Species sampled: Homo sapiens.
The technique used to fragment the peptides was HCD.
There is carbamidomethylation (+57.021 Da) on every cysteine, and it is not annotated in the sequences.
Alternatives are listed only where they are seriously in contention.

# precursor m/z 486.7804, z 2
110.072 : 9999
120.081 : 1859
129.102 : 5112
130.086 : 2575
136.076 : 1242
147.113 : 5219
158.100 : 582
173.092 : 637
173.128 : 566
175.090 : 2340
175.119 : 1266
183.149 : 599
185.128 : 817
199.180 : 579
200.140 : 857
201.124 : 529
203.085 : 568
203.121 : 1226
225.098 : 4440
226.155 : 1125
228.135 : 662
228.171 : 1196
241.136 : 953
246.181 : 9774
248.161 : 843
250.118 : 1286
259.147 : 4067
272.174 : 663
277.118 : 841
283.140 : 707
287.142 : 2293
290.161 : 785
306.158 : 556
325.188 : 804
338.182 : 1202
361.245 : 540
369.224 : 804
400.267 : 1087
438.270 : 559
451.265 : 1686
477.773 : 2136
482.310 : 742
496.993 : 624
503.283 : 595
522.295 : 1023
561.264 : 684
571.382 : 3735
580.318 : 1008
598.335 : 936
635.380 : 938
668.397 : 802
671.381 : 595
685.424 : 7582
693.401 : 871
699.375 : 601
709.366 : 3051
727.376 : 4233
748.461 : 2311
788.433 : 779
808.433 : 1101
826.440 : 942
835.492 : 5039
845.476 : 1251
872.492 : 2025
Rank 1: HSIIFEVK
Chance of being right: 0.99
PTMs: none
Molecular formula: C46H73N11O12
Error: +2.3 ppm
Protein's organism: Homo sapiens
Precursor neutral mass: 971.546 Da
Stretches of unproven order: none
Peaks accounted for: 147.113 -> y1 | 246.181 -> y2 | 522.295 -> y4 | 635.380 -> y5 | 748.461 -> y6 | 835.492 -> y7 | 225.098 -> b2 | 338.182 -> b3 | 451.265 -> b4 | 598.335 -> b5 | 727.376 -> b6 | 826.440 -> b7 | 129.102 -> y1-H2O | 130.086 -> y1-NH3 | 228.171 -> y2-H2O | 580.318 -> b5-H2O | 709.366 -> b6-H2O | 808.433 -> b7-H2O | 477.773 -> p-H2O^2+ | 173.128 -> SI-CO internal | 201.124 -> SI internal | 277.118 -> FE internal | 503.283 -> IIFE internal | 110.072 -> imm H | 120.081 -> imm F